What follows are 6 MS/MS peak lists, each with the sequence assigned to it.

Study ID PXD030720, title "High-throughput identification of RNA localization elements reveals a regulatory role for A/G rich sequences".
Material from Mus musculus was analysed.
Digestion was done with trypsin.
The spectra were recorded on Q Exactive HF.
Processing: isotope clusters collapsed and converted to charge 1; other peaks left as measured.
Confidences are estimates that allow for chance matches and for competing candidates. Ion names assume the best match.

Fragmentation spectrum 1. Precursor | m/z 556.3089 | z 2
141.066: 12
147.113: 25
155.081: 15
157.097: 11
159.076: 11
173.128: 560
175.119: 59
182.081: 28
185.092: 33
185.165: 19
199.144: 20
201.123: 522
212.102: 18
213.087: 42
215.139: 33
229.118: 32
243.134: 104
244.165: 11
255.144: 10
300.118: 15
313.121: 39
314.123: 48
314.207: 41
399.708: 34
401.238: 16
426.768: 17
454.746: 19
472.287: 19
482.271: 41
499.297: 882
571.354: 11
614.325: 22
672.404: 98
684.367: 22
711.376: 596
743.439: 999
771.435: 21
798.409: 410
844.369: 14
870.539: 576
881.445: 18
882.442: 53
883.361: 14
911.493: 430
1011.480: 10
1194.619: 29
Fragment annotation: y1 (175.12); y4 (499.30); y5 (614.33); y6 (711.38); y7 (798.41); y7(2+) (399.71); y8 (911.49); b2 (201.12); b3 (314.21); b4 (401.24); y4-NH3 (482.27); a2 (173.13); int. SP-CO (157.10); int. SP (185.09); int. PN (212.10); int. PD (213.09); int. SPD (300.12)
Best hit: TVISPDPNLR 99%
Chemical formula: C48H82N14O16 | Precursor error: -0.1 ppm | Share of listed intensity explained: 62%

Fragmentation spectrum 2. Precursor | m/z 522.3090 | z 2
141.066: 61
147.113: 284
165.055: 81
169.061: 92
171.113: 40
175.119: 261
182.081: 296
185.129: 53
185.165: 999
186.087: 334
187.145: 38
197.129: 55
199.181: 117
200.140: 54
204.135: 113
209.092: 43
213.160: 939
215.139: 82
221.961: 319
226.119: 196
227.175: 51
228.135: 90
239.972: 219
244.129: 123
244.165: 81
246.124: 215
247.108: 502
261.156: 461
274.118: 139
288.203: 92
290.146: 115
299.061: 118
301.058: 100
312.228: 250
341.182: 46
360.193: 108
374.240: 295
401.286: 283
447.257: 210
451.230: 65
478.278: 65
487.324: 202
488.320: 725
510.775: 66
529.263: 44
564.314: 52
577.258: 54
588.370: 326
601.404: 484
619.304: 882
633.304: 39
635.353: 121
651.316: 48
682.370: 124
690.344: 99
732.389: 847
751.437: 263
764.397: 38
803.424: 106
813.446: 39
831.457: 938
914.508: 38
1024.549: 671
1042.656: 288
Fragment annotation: y1 (147.11); y2 (204.14); y5 (447.26); y7 (619.30); y8 (732.39); y9 (831.46); b2 (213.16); b3 (312.23); y9-H2O (813.45); a2 (185.17); int. SGV-H2O (226.12); int. SGV (244.13)
Best hit: VLVLGDSGVGK 95%
Chemical formula: C46H82N12O15 | Precursor error: +1.1 ppm | Share of listed intensity explained: 40%

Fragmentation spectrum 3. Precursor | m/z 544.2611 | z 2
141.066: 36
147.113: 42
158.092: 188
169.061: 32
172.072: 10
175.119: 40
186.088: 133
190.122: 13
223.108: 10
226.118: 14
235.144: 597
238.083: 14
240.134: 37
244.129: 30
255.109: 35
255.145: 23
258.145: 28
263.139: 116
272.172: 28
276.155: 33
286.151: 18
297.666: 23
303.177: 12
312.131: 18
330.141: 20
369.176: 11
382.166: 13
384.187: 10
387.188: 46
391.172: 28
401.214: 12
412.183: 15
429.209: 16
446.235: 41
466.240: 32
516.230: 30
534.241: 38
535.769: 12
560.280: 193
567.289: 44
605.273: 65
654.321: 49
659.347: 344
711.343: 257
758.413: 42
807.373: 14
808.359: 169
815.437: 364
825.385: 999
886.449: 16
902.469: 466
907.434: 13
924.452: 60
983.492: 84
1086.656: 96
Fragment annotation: y1 (175.12); y2 (303.18); y3 (466.24); y4 (567.29); y5 (654.32); y6 (711.34); y7 (825.39); y8 (924.45); b2 (263.14); y1-NH3 (158.09); y2-NH3 (286.15); y7-H2O (807.37); y7-NH3 (808.36); y8-NH3 (907.43); a2 (235.14); int. NG (172.07)
Best hit: YVNGSTYQR 99%
Chemical formula: C47H70N14O16 | Precursor error: -1.6 ppm | Share of listed intensity explained: 51%

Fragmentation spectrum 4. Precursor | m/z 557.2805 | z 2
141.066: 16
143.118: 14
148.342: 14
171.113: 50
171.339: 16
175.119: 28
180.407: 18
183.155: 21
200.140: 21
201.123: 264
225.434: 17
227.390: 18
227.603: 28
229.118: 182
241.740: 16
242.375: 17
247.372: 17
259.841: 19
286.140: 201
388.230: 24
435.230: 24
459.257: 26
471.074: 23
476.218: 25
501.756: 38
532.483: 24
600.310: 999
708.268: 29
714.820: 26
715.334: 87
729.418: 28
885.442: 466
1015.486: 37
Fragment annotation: y1 (175.12); y3 (388.23); y5 (600.31); y6 (715.33); y8 (885.44); b2 (229.12); b3 (286.14); a2 (201.12); int. GL-CO (143.12); int. GL (171.11)
Best hit: VEGLDPDNVR 99%
Chemical formula: C46H76N14O18 | Precursor error: +0.2 ppm | Share of listed intensity explained: 82%

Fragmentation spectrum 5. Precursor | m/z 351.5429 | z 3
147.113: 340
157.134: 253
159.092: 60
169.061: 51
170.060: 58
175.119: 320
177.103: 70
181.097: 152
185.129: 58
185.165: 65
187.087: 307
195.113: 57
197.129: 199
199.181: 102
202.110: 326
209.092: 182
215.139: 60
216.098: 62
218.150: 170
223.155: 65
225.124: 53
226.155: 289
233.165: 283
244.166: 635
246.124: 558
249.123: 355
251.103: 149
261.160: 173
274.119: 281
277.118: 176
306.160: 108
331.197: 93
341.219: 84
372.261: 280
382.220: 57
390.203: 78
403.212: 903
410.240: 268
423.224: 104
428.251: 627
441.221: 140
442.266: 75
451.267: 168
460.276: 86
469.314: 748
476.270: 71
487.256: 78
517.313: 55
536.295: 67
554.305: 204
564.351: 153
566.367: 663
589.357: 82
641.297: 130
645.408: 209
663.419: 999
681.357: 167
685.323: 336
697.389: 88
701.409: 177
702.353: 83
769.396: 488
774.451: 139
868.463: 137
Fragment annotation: y1 (147.11); y3 (372.26); y4 (469.31); y5 (566.37); y6 (663.42); b2 (261.16); b3 (390.20); b4 (487.26); b6 (681.36); y7-H2O (774.45); a2 (233.17); int. PPPPK (517.31)
Best hit: IFEPPPPKK 95%; IFEPPPKPK 5%
These differ by one swap of neighbours.
Chemical formula: C52H81N11O12 | Precursor error: +0.2 ppm | Share of listed intensity explained: 28%

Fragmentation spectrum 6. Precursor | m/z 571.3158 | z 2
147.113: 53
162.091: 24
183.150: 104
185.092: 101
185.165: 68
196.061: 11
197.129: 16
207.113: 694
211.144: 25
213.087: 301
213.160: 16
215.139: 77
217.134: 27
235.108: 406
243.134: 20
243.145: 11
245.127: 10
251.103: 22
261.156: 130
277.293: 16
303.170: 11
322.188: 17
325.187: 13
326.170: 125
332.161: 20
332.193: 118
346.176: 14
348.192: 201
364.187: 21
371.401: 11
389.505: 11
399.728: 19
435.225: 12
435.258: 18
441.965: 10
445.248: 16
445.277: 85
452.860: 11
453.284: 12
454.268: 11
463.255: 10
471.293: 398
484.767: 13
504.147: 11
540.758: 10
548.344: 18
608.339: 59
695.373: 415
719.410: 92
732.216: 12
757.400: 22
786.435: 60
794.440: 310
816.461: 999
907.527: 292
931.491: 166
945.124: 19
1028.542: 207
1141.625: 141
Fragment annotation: y1 (147.11); y2 (261.16); y3 (332.19); y4 (445.28); y5 (608.34); y6 (695.37); y7 (794.44); y8 (907.53); y8(2+) (454.27); b2 (235.11); b3 (348.19); y2-H2O (243.15); a2 (207.11); prec (1141.63); int. LV-CO (185.17); int. LV (213.16); int. SY (251.10); int. SYI-H2O (346.18); int. SYI (364.19); int. SYIA (435.23); int. LVSY (463.26)
Best hit: SFLVSYIANK 99%
Chemical formula: C54H84N12O15 | Precursor error: -0.8 ppm | Share of listed intensity explained: 50%